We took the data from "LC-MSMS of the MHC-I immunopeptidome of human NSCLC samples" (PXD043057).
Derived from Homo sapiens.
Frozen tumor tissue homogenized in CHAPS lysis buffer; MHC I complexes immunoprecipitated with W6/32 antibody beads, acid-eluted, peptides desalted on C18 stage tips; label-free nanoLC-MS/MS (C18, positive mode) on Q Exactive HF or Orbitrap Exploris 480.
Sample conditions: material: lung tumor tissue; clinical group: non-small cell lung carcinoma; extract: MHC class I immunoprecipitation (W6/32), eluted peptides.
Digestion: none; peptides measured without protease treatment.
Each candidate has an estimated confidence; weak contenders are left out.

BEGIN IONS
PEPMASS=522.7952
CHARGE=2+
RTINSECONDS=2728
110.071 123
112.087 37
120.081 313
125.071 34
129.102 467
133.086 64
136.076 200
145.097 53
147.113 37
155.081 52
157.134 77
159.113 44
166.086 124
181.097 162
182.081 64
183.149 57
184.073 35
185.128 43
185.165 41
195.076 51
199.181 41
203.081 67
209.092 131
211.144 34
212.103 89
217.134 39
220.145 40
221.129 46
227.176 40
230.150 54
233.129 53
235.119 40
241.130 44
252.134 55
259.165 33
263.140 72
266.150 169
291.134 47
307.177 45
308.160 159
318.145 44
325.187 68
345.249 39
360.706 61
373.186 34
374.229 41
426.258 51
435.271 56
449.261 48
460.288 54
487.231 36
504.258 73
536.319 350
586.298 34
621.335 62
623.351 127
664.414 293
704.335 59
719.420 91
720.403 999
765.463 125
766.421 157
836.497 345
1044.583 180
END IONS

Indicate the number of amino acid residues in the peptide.
9 residues.

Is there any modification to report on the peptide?
Yes, namely cyclisation to pyroglutamate on the N-terminus.

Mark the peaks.
y1 +F 166.086 | y3 +RL 435.271 | y4 +T 536.319 | y5 +K 664.414 | y6 +T 765.463 | y7 +A 836.497 | b2 +[-17.0265]-QP 209.092 | b7 766.421 | y6-H2O^2 374.229 | a2 181.097 | a3 252.134 | precursor 1044.583 | R-NH3 immonium 112.087 | F immonium 120.081

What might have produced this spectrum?
[-17.0265]-QPATKTRLF
Match probability: 99%
Next best: -

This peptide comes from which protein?
Golgin subfamily A member 3 (GOLGA3, Q08378), residues 176 to 184.

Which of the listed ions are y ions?
y1, y3, y4, y5, y6 and y7.

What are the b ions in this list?
b2 and b7.